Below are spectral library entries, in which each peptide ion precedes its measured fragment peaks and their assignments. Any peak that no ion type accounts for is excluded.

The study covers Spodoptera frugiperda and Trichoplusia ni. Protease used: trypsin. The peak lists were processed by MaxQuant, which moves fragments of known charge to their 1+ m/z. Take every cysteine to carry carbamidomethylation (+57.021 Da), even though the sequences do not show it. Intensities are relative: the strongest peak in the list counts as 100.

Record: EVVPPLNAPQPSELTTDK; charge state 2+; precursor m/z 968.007
129.102: 9 y1-H2O
130.086: 6 y1-NH3
147.113: 13 y1
169.133: 3 internal VP-CO
183.149: 5 internal PL-CO
185.092: 3 internal PS
195.113: 3 internal PP
197.129: 4 internal VP
201.123: 19 a2
211.108: 5 b2-H2O
211.144: 5 internal PL
226.119: 7 internal PQ
229.118: 25 b2
262.139: 12 y2
296.124: 3 internal PSE-H2O
308.197: 12 internal PPL
310.175: 4 b3-H2O
314.134: 3 internal PSE
325.187: 6 internal PLN
328.186: 3 b3
363.188: 12 y3
396.226: 6 internal PLNA
422.240: 14 internal PPLN
427.218: 4 internal PSEL
464.235: 11 y4
493.277: 24 internal PPLNA
577.319: 8 y5
652.329: 3 internal PQPSEL
706.366: 3 y6
804.417: 100 y15++
872.437: 3 y8-H2O
890.446: 29 y8
1097.538: 6 y10-H2O
1115.559: 47 y10
1186.596: 13 y11
1300.639: 9 y12
1510.775: 18 y14
1589.810: 17 y15-H2O
1607.829: 13 y15
Match probability: 0.99

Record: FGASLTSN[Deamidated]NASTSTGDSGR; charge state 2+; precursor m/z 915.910
120.081: 30 F immonium
158.092: 7 y1-NH3
173.129: 15 internal SL-CO
175.119: 24 y1
201.123: 11 internal SL
205.097: 47 b2
215.139: 9 internal LT
216.098: 17 internal GAS
232.140: 18 y2
276.134: 24 b3
319.172: 92 y3
335.174: 8 a4
345.156: 32 b4-H2O
363.167: 18 b4
458.240: 8 b5-H2O
491.222: 18 y5
592.269: 15 y6
679.299: 28 y7
780.349: 26 y8
867.379: 53 y9
938.417: 50 y10
1034.450: 13 b11-NH3
1052.460: 91 y11
1150.462: 9 y12-NH3
1167.488: 67 y12
1254.520: 100 y13
1337.559: 19 y14-H2O
1355.566: 84 y14
Match probability: 0.95

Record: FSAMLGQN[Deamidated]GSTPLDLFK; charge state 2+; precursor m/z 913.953
120.081: 36 F immonium
129.102: 13 y1-H2O
130.086: 7 y1-NH3
147.113: 16 y1
171.113: 4 internal LG
175.090: 6 internal AM-CO
183.150: 7 internal PL-CO
186.087: 5 internal GQ
203.085: 10 internal AM
207.113: 12 a2
211.144: 7 internal PL
217.097: 41 b2-H2O
217.137: 14 internal ML-CO
233.164: 6 internal LF-CO
235.107: 23 b2
245.132: 9 internal ML
261.159: 7 internal LF
272.106: 5 internal SAM-H2O
288.134: 100 b3-H2O
290.116: 20 internal SAM
294.181: 20 y2
299.173: 7 internal LGQ
306.145: 55 b3
326.172: 35 internal PLD
342.203: 4 internal LDL
403.201: 8 internal SAML
407.265: 17 y3
409.190: 11 a4
427.218: 4 internal TPLD
437.187: 9 b4
439.256: 13 internal PLDL
522.291: 20 y4
586.321: 6 internal PLDLF
714.418: 4 y6-H2O
732.429: 70 y6
833.484: 10 y7
920.512: 7 y8
977.529: 31 y9
1092.557: 40 y10
1203.590: 10 y11-NH3
1277.635: 39 y12
1390.732: 9 y13
Match probability: 0.99

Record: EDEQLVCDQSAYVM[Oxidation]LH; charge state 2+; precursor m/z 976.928
110.072: 44 H immonium
136.076: 44 Y immonium
156.077: 100 y1
227.066: 47 b2-H2O
245.076: 49 b2
269.161: 42 y2
352.198: 36 y3-CH4SO
355.124: 30 internal DEQ-H2O
356.108: 55 b3-H2O
373.134: 59 internal DEQ
374.119: 31 b3
416.196: 70 y3
484.166: 75 b4-H2O
502.178: 47 b4
515.264: 45 y4
597.252: 37 b5-H2O
615.260: 48 b5
678.330: 30 y5
1175.514: 54 y10-CH4SO
1239.514: 50 y10
1274.582: 33 y11-CH4SO
1338.578: 27 y11
Match probability: 0.90